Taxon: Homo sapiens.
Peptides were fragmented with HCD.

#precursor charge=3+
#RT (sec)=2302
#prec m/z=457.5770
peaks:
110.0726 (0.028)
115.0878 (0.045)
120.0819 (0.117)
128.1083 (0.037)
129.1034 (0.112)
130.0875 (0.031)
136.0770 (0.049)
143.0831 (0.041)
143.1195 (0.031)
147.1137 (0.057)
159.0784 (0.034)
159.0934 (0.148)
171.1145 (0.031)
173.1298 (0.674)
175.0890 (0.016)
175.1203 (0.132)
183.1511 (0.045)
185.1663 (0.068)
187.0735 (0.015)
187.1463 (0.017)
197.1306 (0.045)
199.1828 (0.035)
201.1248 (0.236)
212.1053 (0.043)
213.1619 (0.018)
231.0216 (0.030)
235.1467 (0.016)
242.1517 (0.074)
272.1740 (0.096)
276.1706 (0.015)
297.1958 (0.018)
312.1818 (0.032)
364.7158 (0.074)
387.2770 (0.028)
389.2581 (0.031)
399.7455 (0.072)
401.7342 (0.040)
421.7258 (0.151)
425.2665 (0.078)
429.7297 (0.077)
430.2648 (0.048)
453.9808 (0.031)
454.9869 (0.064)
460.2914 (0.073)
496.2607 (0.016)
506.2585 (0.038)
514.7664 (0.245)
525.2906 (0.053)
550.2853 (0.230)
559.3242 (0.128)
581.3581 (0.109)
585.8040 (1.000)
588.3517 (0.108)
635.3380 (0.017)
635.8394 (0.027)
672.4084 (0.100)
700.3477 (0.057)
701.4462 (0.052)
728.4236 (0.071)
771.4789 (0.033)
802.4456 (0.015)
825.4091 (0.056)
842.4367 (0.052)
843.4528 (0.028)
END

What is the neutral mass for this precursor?
1369.709 Da, the result of (m/z minus 1.00728) times 3.

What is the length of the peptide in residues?
13 residues in total.

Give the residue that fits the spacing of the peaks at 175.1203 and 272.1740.
A residue mass of 97.0528, that of proline (P), matches the observed gap of 97.0537.

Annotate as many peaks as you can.
  115.0878 AA-CO internal
  143.0831 AA internal
  143.1195 VA-CO internal
  159.0934 immonium W
  171.1145 VA internal
  173.1298 a2
  175.1203 y1
  201.1248 b2
  242.1517 VAA internal
  272.1740 y2
  421.7258 y8²⁺
  506.2585 y9-NH3²⁺
  514.7664 y9²⁺
  525.2906 y5-NH3
  550.2853 b11²⁺
  585.8040 y11²⁺
  635.3380 y12²⁺
  842.4367 y8

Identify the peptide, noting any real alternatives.
1) TVAAWGGWGGRPR [99%]

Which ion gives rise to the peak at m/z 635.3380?
The peak at m/z 635.3380 is assigned to y12²⁺, which represents the last 12 residues (VAAWGGWGGRPR), charge 2+.

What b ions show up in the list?
b2 and b11.

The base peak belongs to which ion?
What appears at m/z 585.8040 is y11²⁺, namely the last 11 residues (AAWGGWGGRPR), charge 2+.

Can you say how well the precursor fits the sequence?
The expected m/z is 457.5741, making the error +6.4 ppm.